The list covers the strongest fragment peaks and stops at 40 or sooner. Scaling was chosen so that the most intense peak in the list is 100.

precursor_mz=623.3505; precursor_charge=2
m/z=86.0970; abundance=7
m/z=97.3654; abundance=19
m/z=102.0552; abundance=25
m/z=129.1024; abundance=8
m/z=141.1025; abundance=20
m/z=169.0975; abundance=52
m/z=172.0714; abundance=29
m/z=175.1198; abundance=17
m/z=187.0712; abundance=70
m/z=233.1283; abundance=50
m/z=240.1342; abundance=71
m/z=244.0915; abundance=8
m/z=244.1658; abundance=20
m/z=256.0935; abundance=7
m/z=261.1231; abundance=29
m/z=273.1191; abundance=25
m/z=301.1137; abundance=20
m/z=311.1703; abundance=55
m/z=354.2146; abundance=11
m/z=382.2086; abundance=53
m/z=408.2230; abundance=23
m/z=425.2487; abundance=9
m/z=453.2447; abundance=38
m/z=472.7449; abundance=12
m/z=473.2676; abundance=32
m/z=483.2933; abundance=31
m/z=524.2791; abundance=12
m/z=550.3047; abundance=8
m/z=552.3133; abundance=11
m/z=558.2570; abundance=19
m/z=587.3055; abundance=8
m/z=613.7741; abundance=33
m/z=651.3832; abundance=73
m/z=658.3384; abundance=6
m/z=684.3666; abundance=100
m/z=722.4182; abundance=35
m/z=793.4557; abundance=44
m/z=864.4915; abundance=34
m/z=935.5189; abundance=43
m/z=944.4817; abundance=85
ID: AAPAAAAAPAPAAPK
ID confidence: secure
Modifications: none; Theoretical neutral mass: 1244.6877 Da; Intensity explained: 48%; Backbone bonds with an ion: 9 of 14; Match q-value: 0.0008; Species: Paracoccus denitrificans; Observed mass: 1244.686 Da; Order taken from the database: P9-A10, P11-A13, P14-K15
Identified fragments: y1-H2O (129.1024), internal AP-CO (141.1025), internal AP (169.0975), b3 (240.1342), y2 (244.1658), b4 (311.1703), a5 (354.2146), b5 (382.2086), internal PAPAA (408.2230), a6 (425.2487), b6 (453.2447), y5 (483.2933), b7 (524.2791), y13^2 (552.3133), y7 (651.3832), y8 (722.4182), y9 (793.4557), y10 (864.4915)

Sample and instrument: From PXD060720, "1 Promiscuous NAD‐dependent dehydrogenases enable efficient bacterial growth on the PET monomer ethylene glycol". Source organism: Paracoccus denitrificans SD1. Experimental condition: material: cells. Proteins were proteolysed with trypsin. Mass spectrometer Orbitrap Exploris 480, fragmentation HCD.